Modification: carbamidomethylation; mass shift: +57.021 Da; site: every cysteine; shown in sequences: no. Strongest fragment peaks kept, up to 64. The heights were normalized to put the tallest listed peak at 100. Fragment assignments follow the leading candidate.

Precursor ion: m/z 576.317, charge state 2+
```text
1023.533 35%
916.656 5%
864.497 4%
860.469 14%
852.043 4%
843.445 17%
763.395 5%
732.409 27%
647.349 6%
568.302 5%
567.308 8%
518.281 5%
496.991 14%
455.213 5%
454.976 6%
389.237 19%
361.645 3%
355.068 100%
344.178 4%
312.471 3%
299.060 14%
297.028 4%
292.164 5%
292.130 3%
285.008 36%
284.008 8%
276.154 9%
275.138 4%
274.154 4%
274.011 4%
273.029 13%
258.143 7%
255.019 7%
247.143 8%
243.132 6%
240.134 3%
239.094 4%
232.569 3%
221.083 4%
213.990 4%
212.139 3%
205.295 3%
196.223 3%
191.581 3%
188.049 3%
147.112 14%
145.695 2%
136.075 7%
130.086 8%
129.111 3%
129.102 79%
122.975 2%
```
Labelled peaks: 129.102 y1-H2O, 130.086 y1-NH3, 136.075 immonium Y, 147.112 y1, 258.143 y2-H2O, 274.154 b2-H2O, 275.138 b2-NH3, 276.154 y2, 292.164 b2, 344.178 internal TLE, 389.237 y3, 518.281 y4, 567.308 p-H2O^2, 732.409 y6, 763.395 b6, 843.445 y7-NH3, 860.469 y7, 1023.533 y8
Likeliest peptide: KYQTLELEK
Chance of being right: 0.99
Elemental formula: C52H86N12O17 | Theoretical neutral mass: 1150.6234 Da | Cleavages seen: 7 of 8 | Stretches of unproven order: T4-L5

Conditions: Sample: Homo sapiens. Fragmented by HCD.